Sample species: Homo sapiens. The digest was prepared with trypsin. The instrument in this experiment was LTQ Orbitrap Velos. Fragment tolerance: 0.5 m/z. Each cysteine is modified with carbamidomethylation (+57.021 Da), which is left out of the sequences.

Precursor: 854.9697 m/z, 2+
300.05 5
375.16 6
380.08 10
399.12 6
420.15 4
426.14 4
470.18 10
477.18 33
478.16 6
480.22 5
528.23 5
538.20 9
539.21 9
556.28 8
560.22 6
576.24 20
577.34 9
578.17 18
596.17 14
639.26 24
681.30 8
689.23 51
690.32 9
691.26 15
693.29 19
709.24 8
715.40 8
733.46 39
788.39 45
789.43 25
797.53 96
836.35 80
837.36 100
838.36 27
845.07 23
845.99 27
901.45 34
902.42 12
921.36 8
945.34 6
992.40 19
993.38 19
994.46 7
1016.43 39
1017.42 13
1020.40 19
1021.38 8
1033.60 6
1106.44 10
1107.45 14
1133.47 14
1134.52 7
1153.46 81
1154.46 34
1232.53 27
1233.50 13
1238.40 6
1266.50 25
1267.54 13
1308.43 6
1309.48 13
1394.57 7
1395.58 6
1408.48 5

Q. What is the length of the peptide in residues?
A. Length: 16 residues.

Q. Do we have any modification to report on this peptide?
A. None.

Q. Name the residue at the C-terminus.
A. Arginine [R].

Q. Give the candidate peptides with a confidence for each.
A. DKAQIHDLVLVGGSTR
Assignment confidence: confident, 99%

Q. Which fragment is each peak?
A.
m/z 797.53: y(15)++
m/z 1153.46: y(11)
m/z 689.23: y(7)
m/z 788.39: y(8)
m/z 733.46: y(14)++
m/z 1016.43: y(10)
m/z 901.45: y(9)
m/z 1154.46: y(11) M+1
m/z 477.18: y(5)
m/z 845.99: prec-H2O++
m/z 1232.53: b(11)
m/z 1266.50: y(12)
m/z 789.43: y(8) M+1
m/z 576.24: y(6)
m/z 992.40: a(9)
m/z 693.29: b(6)
m/z 1020.40: b(9)
m/z 1133.47: b(10)
m/z 1233.50: b(11) M+1
m/z 1267.54: y(12) M+1
m/z 1017.42: y(10) M+1
m/z 902.42: y(9) M+1
m/z 539.21: b(5)-NH3
m/z 538.20: b(5)-H2O
m/z 690.32: y(7) M+1
m/z 556.28: b(5)
m/z 1021.38: b(9) M+1
m/z 921.36: b(8)
m/z 1394.57: y(13)
m/z 1134.52: b(10) M+1
m/z 1395.58: y(13) M+1
m/z 478.16: y(5) M+1
m/z 528.23: a(5)
m/z 426.14: b(4)-NH3
m/z 420.15: y(4)

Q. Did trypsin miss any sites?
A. Total missed: 1 (after K2).

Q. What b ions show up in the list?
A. b5, b6, b8, b9, b10 and b11.